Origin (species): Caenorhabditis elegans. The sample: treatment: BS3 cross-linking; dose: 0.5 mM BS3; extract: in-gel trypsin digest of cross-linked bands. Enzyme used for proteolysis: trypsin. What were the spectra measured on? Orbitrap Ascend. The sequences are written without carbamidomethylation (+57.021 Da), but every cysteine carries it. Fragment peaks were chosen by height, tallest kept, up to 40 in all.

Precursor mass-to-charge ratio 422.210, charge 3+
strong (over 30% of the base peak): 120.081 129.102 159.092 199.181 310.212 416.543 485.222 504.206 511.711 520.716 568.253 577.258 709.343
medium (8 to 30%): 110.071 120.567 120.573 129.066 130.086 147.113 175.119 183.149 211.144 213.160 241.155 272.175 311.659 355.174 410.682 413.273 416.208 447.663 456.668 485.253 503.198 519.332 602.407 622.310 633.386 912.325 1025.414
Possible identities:
  QQWISHYFR [95%]
Modified residues: none
Formula: C60H81N17O14
Calculated mass: 1263.6149 Da
Matched intensity: 25%
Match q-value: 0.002
Species: Caenorhabditis elegans
Precursor neutral mass: 1263.608 Da
Ions assigned:
ion	m/z
immonium H	110.07
immonium F	120.08
immonium W	159.09
y1	175.12
y4++	311.66
y5++	355.17
p-H2O+++	416.21
y3	485.25
y4	622.31
y5	709.34